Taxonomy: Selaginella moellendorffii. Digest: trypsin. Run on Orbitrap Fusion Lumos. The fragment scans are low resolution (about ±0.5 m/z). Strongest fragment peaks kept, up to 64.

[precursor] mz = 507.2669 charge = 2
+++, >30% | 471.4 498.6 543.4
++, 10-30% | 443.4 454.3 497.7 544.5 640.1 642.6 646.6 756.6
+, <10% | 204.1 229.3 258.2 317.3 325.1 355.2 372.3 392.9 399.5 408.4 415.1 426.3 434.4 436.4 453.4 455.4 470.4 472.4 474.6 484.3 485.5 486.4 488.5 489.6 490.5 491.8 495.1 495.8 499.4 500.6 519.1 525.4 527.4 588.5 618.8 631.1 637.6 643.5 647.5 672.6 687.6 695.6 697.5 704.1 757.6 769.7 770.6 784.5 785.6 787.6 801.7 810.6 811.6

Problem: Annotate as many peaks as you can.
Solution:
  317.3 y(3)
  543.4 y(5)
  642.6 y(6)
  756.6 y(7)
  258.2 b(3)
  372.3 b(4)
  471.4 b(5)
  697.5 b(7)
  810.6 b(8)
  525.4 y(5)-H2O
  355.2 b(4)-NH3
  453.4 b(5)-H2O
  454.3 b(5)-NH3
  443.4 y(8)²⁺ or a(5)
  498.6 p-H2O²⁺
  455.4 b(5)-NH3 13C
  472.4 b(5) 13C
  544.5 y(5) 13C
  643.5 y(6) 13C
  757.6 y(7) 13C
  811.6 b(8) 13C

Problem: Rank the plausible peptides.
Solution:
#1 AGENVPELGK (99%)

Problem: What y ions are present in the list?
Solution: y3, y5, y6 and y7.

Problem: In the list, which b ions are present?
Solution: b3, b4, b5, b7 and b8.

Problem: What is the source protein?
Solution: CBM20 domain-containing protein (SELMODRAFT_440606, D8RCY0), residues 236 to 245.

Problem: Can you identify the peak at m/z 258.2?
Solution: Ion b(3) is the peak at m/z 258.2: the first 3 residues (AGE), charge 1+.